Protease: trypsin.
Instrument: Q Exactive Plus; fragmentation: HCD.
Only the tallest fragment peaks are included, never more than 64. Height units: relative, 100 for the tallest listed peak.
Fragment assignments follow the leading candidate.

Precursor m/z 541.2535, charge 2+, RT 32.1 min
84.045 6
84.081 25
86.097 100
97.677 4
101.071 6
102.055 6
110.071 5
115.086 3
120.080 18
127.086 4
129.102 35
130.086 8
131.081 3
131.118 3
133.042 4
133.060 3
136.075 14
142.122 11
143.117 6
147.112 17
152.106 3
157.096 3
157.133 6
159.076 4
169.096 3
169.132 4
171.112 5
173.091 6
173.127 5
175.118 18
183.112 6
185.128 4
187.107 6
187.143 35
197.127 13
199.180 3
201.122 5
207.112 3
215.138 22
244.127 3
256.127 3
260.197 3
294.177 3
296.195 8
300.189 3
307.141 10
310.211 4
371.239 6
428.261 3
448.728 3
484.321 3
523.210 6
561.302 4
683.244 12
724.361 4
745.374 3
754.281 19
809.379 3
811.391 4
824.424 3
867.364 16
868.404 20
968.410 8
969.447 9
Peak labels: 84.05 [Imm-E-H2O], 84.08 [Imm-K-NH3], 86.10 [Imm-L/I], 102.06 [Imm-E], 129.10 [y1-H2O], 130.09 [y1-NH3], 133.04 [Imm-C(cam)], 147.11 [y1], 157.13 [internal-LA-CO], 185.13 [internal-LA], 187.14 [a2], 197.13 [b2-H2O], 215.14 [b2], 307.14 [y2], 310.21 [b3-H2O], 523.21 [y4], 683.24 [y5], 754.28 [y6], 867.36 [y7], 968.41 [y8]
Putative peptide: ITLAC[+57.0215]SEC[+57.0215]K
Confidence in the match: very high
Formula: C43H76N12O16S2
Precursor mass error: -1.8 ppm
Explained intensity: 60%
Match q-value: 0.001
Precursor neutral mass: 1080.492 Da